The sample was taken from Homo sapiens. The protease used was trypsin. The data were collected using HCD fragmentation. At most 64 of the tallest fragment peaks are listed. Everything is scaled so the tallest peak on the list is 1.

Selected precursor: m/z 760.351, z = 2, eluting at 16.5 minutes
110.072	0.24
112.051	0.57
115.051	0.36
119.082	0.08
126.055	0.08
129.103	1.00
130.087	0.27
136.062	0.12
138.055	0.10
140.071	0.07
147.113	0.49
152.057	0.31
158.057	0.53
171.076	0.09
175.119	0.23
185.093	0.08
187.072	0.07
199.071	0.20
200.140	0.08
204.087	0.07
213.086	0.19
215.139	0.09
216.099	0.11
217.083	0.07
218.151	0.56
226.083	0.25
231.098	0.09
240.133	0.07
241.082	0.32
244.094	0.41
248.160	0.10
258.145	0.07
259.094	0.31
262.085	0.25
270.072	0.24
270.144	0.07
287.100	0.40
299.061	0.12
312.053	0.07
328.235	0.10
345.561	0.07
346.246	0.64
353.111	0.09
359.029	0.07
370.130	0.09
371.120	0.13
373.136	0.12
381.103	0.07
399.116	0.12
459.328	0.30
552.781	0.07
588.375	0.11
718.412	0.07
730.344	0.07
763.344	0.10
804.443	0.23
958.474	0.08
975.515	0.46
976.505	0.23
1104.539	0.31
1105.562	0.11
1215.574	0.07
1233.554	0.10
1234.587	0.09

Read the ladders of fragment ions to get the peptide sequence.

The neutral mass of the precursor (m/z 760.351, 2+) is 1518.687 Da.

y ladder as read from the C-terminus, with water plus a proton (19.018) as the base:
y1 147.113: +128.095 = K
y2 218.151: +71.038 = A
y3 346.246: +128.095 = K
y4 459.328: +113.082 = L/I
y5 588.375: +129.047 = E
y7 804.443: +216.068 = a gap consistent with D + T, or E + S
y9 975.515: +171.072 = a gap consistent with G + N
Gap from the last y ion to MH+: 544.18 = a gap of unknown composition

With a proton (1.007) as the starting point, the b ladder from the N-terminus reads:
b1 158.057: +157.050 = N with the terminal +43.01
b2 287.100: +129.043 = E

Across the two ladders, b 287.100 to the complement of y 975.515: 258.09 = a mass that would fit E + E

Result: (+43.01)-NE[gap 258.09][gap 171.072][gap 216.068]ELKAK, incomplete where a mass is shown. L = Leu or Ile.

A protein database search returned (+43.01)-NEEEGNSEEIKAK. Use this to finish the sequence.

Gap 258.09 -> EE (258.085)
Gap 171.072 -> GN (171.064)
Gap 216.068 -> SE (216.075)
Its calculated mass is 1518.680 Da, and the precursor gives 1518.687.

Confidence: 0.99
Matched peaks: 129.103 y(1)-H2O | 130.087 y(1)-NH3 | 147.113 y(1) | 158.057 b(1) | 200.140 y(2)-H2O | 218.151 y(2) | 270.072 b(2)-NH3 | 287.100 b(2) | 328.235 y(3)-H2O | 346.246 y(3) | 399.116 b(3)-NH3 | 459.328 y(4) | 552.781 y(10)^2 | 588.375 y(5) | 804.443 y(7) | 975.515 y(9)